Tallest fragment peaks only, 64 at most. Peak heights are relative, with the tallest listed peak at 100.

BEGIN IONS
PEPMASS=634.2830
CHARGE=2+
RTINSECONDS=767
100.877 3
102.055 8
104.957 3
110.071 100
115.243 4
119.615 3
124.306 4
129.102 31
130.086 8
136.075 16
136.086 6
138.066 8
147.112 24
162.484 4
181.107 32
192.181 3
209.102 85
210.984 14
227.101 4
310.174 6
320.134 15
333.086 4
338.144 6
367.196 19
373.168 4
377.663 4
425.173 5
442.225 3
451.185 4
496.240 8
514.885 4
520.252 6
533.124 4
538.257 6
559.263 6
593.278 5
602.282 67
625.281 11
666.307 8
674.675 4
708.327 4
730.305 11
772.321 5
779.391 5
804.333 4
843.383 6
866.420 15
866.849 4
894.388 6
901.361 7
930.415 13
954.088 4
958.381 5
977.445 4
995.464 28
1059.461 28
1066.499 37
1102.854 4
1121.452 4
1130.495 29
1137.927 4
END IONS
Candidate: HAESISM[+15.9949]EGYK
Probability correct: 99%
Also possible: none in contention
PTMs: oxidation on M7
Chemical formula: C53H82N14O20S
Calculated mass: 1266.5551 Da
Matched intensity: 86%
Protein match: Cysteine and glycine-rich protein 1-like (LOC116306377, A0A6P8IYN5)
Position in protein: 158-168
Order not shown by the fragments: S6-M7
Explained peaks: 110.071 -> immonium H, 209.102 -> b2, 602.282 -> p-CH4SO++, 1066.499 -> y10-CH4SO, 181.107 -> a2, 129.102 -> y1-H2O, 1130.495 -> y10, 995.464 -> y9-CH4SO, 1059.461 -> y9, 147.112 -> y1, 367.196 -> y3, 136.075 -> immonium Y, 320.134 -> b3-H2O, 866.420 -> y8-CH4SO, 930.415 -> y8, 625.281 -> p-H2O++, 730.305 -> y6, 130.086 -> y1-NH3, 102.055 -> immonium E, 496.240 -> y4, 666.307 -> y6-CH4SO, 901.361 -> b8, 538.257 -> b5, 894.388 -> b9-CH4SO, 310.174 -> y2, 338.144 -> b3, 520.252 -> b5-H2O, 843.383 -> y7, 779.391 -> y7-CH4SO, 425.173 -> b4, 772.321 -> b7, 958.381 -> b9, 451.185 -> b8++, 708.327 -> b7-CH4SO, 377.663 -> b7-H2O++, 1121.452 -> b10

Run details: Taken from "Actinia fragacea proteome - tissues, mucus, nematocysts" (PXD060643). The sample under study is from Actinia fragacea. Conditions of this sample: extract: SDT buffer protein extract, trypsin digest. The proteins underwent trypsin digestion. Mass spectrometer Q Exactive HF, fragmentation HCD.